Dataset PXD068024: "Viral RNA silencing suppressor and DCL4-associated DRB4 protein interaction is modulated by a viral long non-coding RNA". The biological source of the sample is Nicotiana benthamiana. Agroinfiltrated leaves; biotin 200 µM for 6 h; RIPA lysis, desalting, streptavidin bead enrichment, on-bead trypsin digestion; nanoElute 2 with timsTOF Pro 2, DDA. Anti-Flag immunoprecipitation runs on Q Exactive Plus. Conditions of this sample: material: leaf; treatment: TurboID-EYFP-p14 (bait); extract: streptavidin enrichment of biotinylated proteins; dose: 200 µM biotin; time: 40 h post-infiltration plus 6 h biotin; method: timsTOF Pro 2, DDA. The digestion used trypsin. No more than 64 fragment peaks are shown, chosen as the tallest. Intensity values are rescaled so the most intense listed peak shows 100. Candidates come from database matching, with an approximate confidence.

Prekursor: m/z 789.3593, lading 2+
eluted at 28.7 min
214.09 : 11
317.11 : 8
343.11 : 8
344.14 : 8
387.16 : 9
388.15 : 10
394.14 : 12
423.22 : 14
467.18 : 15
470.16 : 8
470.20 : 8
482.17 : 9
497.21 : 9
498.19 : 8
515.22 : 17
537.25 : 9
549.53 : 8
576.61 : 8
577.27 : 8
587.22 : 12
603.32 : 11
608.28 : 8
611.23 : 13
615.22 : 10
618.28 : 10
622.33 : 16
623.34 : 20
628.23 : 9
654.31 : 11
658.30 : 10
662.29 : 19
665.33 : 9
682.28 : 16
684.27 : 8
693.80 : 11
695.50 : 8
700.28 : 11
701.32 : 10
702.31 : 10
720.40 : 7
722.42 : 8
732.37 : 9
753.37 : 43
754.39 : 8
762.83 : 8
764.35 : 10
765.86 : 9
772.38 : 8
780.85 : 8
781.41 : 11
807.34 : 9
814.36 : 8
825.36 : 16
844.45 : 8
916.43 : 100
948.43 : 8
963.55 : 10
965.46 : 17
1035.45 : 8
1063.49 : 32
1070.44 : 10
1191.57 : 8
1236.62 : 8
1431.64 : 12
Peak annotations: 387.16 b4, 497.21 b5-H2O, 498.19 b5-NH3, 515.22 b5, 622.33 y5, 662.29 b6, 753.37 y6, 780.85 p-NH3 2+, 807.34 b7-H2O, 825.36 b7, 916.43 y7, 1063.49 y8, 1070.44 b9, 1191.57 y9
Ranked matches:
#1 ASNNQFYMNYLGR	99%
Formula: C69H100N20O21S | Calculated mass: 1576.7093 Da | Mass error: -3.3 ppm | Matched intensity: 38% | Bond coverage: 6 of 12